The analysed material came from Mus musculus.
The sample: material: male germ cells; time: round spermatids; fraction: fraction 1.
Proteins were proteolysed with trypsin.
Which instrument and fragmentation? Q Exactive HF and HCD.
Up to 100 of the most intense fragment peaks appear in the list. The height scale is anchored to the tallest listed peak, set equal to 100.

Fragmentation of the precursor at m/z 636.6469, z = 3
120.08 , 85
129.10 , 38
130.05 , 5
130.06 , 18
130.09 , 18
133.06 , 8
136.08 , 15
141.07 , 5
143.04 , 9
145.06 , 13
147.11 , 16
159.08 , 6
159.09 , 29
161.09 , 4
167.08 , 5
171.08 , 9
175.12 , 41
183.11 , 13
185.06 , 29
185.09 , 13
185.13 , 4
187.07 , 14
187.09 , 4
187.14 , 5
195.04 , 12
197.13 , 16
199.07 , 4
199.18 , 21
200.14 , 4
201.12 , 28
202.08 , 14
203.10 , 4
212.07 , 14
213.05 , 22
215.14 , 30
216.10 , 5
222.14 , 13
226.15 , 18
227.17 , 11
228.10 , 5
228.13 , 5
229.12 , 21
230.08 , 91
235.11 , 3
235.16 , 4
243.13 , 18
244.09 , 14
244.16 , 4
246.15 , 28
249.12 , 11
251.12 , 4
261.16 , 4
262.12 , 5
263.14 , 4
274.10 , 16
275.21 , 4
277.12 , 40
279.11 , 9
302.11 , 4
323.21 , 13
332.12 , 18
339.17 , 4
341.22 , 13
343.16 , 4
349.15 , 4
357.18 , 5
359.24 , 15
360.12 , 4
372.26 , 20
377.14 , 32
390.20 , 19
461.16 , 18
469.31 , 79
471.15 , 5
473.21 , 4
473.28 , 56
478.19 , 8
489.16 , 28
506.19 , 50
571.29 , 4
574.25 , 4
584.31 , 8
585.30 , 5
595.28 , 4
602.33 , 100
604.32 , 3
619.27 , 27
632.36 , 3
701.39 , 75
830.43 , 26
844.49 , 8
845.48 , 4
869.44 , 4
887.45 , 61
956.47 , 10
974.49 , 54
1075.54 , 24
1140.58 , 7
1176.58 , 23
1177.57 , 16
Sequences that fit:
1) DNFEIITTSGEVENLAR	99%
Modifications: none; Formula: C81H130N22O31; Intensity explained: 70%; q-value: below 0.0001; Protein match: Glycerol kinase 2 (Gk2, Q9WU65); Position in protein: 334-350; Order taken from the database: D1-N2
Peaks accounted for: 120.08 (immonium F); 145.06 (int SG); 159.08 (int GE-CO); 175.12 (y1); 185.09 (int TT-H2O); 185.13 (int LA); 187.07 (int GE); 187.14 (int IT-CO); 197.13 (int IT-H2O); 199.18 (int II-CO); 200.14 (int NL-CO); 201.12 (int EV-CO); 202.08 (a2); 203.10 (int TT); 212.07 (b2-H2O); 213.05 (b2-NH3); 215.14 (int IT); 216.10 (int EN-CO); 227.17 (int II); 228.13 (int NL); 229.12 (int EV); 230.08 (b2); 243.13 (int EI); 244.09 (int EN); 246.15 (y2); 249.12 (int FE-CO); 262.12 (int NF); 274.10 (int SGE); 277.12 (int FE); 339.17 (int ENL-H2O); 343.16 (int VEN); 349.15 (a3); 357.18 (int ENL); 359.24 (y3); 360.12 (b3-NH3); 377.14 (b3); 390.20 (int FEI); 473.28 (y4); 478.19 (a4); 489.16 (b4-NH3); 506.19 (b4); 584.31 (y5-H2O); 585.30 (y5-NH3); 602.33 (y5); 619.27 (b5); 701.39 (y6); 830.43 (y7); 869.44 (y8-H2O); 887.45 (y8); 956.47 (y9-H2O); 974.49 (y9); 1075.54 (y10); 1176.58 (y11)